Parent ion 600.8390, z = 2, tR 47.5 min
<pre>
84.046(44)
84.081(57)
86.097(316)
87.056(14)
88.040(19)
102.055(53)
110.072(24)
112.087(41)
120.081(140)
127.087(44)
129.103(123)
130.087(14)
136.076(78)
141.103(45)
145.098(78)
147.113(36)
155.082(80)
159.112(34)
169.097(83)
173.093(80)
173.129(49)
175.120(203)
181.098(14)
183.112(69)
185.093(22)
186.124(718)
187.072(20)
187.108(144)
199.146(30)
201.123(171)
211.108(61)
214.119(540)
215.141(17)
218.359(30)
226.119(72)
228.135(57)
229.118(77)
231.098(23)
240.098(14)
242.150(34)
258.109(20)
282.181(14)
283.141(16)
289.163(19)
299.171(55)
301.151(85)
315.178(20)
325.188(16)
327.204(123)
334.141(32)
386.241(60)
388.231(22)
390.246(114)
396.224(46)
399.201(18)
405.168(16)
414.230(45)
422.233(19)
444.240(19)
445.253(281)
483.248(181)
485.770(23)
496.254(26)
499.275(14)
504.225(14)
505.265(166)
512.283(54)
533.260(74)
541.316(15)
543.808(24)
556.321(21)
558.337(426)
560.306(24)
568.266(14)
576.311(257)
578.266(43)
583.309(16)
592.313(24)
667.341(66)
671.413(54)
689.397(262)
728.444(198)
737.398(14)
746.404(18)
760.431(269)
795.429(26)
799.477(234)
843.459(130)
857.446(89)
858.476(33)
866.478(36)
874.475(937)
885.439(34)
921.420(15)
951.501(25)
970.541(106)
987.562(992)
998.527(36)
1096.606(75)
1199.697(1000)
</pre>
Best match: NVINALADSKR - very high, 99%
Mods: none
Elemental formula: C50H89N17O17
Source protein: Kinesin-like protein KIF18A (KIF18A, Q8NI77)
Protein positions: 290-300
Taxon: Homo sapiens
Measured neutral mass: 1199.663 Da
Residues the ladder does not order: N1-V2, A7-D8, S9-K10
Peak assignments: 84.081: K-17 immonium | 86.097: L/I immonium | 87.056: a1 | 88.040: D immonium | 112.087: R-17 immonium | 175.120: y1 | 186.124: a2 | 187.072: int AD | 214.119: b2 | 228.135: int IN | 299.171: int INA | 327.204: b3 | 390.246: y3 | 485.770: y9-17^2+ | 512.283: b5 | 576.311: y5 | 689.397: y6 | 760.431: y7 | 857.446: y8-17 | 874.475: y8 | 970.541: y9-17 | 987.562: y9

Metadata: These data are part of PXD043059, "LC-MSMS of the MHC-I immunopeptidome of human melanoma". The specimen is from Homo sapiens. Recorded for this sample: extract: MHC class I immunoprecipitated peptides. Undigested sample; no protease applied. The mass spectrometer used for acquisition was orbitrap.